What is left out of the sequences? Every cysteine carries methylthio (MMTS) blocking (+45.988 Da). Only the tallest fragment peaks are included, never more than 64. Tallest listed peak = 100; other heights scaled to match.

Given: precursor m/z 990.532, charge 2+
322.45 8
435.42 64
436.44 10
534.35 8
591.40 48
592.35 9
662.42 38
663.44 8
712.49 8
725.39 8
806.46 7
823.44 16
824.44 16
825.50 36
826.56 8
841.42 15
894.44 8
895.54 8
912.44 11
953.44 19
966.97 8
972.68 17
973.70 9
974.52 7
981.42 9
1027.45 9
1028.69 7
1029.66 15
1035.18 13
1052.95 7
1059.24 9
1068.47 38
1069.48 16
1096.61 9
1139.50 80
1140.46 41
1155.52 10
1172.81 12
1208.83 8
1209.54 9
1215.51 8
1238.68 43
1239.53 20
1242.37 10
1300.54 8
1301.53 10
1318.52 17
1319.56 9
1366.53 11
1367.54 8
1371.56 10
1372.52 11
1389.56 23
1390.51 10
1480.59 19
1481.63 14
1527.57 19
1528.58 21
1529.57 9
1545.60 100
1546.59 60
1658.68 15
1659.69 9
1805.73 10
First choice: TLTALNQVADQYAGVLFR
Confidence: almost certain
PTMs: none
Elemental formula: C89H142N24O27
Theoretical neutral mass: 1979.0476 Da
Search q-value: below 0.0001
Observed mass: 1979.049 Da
Labelled peaks: 435.42 [y3], 436.44 [y3 M+1], 534.35 [y4], 591.40 [y5], 592.35 [y5 M+1], 662.42 [y6], 663.44 [y6 M+1], 725.39 [b7-NH3], 823.44 [b8-H2O], 824.44 [b8-NH3], 825.50 [y7], 826.56 [y7 M+1], 841.42 [b8], 894.44 [b9-H2O], 912.44 [b9], 953.44 [y8], 981.42 [p-H2O 2+], 1027.45 [b10], 1068.47 [y9], 1069.48 [y9 M+1], 1139.50 [y10], 1140.46 [y10 M+1], 1155.52 [b11], 1238.68 [y11], 1239.53 [y11 M+1], 1300.54 [b12-H2O], 1301.53 [b12-NH3], 1318.52 [b12], 1319.56 [b12 M+1], 1366.53 [y12], 1367.54 [y12 M+1], 1371.56 [b13-H2O], 1372.52 [b13-NH3], 1389.56 [b13], 1390.51 [b13 M+1], 1480.59 [y13], 1481.63 [y13 M+1], 1527.57 [b15-H2O], 1528.58 [b15-NH3], 1529.57 [b15-NH3 M+1], 1545.60 [b15], 1546.59 [b15 M+1], 1658.68 [b16], 1659.69 [b16 M+1], 1805.73 [b17]

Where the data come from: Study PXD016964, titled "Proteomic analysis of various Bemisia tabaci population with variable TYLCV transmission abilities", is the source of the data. This sample is of Bemisia tabaci origin. Sample details: material: whole adult insects; medium: cotton seedlings. Proteolytic enzyme: trypsin. The data come from LTQ Orbitrap Velos. Fragment tolerance: 0.5 m/z.